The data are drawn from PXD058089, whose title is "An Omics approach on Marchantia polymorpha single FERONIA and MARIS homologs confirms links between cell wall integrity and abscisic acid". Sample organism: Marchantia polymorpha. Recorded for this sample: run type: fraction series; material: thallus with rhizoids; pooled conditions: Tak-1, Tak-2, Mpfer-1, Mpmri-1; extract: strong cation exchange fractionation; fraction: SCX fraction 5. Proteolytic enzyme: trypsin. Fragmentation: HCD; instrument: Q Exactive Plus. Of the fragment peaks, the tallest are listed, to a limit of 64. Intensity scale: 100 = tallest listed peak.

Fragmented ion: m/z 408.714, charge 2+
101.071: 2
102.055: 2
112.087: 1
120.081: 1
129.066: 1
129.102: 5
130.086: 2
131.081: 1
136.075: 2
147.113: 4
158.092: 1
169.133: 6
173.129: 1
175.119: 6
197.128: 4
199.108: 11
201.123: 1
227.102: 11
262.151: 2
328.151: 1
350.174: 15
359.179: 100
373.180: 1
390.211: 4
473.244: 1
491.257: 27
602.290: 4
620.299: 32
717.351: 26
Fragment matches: y6++ at 359.18, y5 at 620.30, y4 at 491.26, y6 at 717.35, y6-H2O++ at 350.17, internal-PE at 227.10, internal-PE-CO at 199.11, a2 at 169.13, y1 at 175.12, b2 at 197.13, y5-H2O at 602.29, y3 at 390.21, y2 at 262.15, E immonium at 102.06, Q immonium at 101.07, y1-NH3 at 158.09, y3-NH3 at 373.18, R-NH3 immonium at 112.09, internal-PET at 328.15, y4-H2O at 473.24
Candidate peptides:
1) VPETQSR (prob. 99%)
PTMs: none; Molecular formula: C33H57N11O13; Share of listed intensity explained: 93%; Bond coverage: 6 of 6; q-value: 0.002; Neutral mass: 815.413 Da; Order taken from the database: none